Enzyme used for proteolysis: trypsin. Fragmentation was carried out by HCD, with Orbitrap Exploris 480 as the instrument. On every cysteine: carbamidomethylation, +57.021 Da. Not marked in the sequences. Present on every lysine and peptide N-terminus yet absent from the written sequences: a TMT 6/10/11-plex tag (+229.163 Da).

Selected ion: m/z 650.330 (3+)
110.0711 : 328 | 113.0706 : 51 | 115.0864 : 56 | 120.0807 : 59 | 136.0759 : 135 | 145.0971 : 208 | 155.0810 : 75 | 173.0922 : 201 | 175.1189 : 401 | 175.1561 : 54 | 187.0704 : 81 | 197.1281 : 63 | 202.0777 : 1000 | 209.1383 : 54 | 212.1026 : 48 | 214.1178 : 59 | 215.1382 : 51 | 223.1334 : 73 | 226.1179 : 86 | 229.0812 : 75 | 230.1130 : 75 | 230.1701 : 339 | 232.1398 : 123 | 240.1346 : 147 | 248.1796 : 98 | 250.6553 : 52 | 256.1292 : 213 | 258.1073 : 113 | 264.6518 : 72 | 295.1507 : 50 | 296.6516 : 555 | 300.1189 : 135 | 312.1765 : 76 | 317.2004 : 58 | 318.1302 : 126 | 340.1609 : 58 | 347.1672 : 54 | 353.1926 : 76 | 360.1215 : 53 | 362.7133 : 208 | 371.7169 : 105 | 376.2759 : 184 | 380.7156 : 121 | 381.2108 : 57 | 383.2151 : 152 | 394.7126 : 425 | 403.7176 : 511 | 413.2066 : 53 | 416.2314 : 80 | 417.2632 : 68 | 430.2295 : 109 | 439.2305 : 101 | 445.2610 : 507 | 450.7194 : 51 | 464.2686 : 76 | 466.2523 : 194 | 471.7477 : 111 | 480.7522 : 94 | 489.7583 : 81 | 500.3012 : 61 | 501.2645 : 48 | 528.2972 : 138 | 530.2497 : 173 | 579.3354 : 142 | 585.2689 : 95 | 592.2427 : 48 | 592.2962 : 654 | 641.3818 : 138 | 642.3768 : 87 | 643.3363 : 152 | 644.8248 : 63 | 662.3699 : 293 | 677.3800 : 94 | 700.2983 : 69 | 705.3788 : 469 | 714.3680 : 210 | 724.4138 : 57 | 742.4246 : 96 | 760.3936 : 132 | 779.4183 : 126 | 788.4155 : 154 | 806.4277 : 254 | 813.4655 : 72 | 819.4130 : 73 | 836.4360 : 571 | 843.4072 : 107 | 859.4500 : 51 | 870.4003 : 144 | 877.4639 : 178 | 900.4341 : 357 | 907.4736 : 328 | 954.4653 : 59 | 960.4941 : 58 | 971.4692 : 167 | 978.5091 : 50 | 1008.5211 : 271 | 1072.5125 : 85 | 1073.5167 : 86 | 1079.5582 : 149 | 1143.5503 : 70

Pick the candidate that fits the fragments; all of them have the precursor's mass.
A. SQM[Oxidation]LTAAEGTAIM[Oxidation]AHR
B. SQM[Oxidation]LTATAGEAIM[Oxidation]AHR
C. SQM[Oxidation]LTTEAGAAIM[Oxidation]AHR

Option B.

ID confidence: high, 99%
Peak assignments: 110.0711 = H immonium, 175.1189 = y1, 212.1026 = internal TAG-H2O, 230.1130 = internal TAG, 230.1701 = tag ion, 258.1073 = internal AGE, 295.1507 = y2-NH3, 312.1765 = y2, 317.2004 = b1, 383.2151 = y3, 413.2066 = y7-H2O++, 417.2632 = a2, 445.2610 = b2, 450.7194 = y8++, 466.2523 = y4-CH4SO, 528.2972 = b3-CH4SO, 530.2497 = y4, 579.3354 = y5-CH4SO, 592.2962 = b3, 641.3818 = b4-CH4SO, 643.3363 = y5, 677.3800 = a4, 705.3788 = b4, 714.3680 = y6, 742.4246 = b5-CH4SO, 779.4183 = y7-CH4SO, 788.4155 = b5-H2O, 806.4277 = b5, 813.4655 = b6-CH4SO, 836.4360 = y8-CH4SO, 843.4072 = y7, 859.4500 = b6-H2O, 877.4639 = b6, 900.4341 = y8, 907.4736 = y9-CH4SO, 960.4941 = b7-H2O, 971.4692 = y9, 978.5091 = b7, 1008.5211 = y10-CH4SO, 1072.5125 = y10, 1073.5167 = y10 iso1, 1079.5582 = y11-CH4SO, 1143.5503 = y11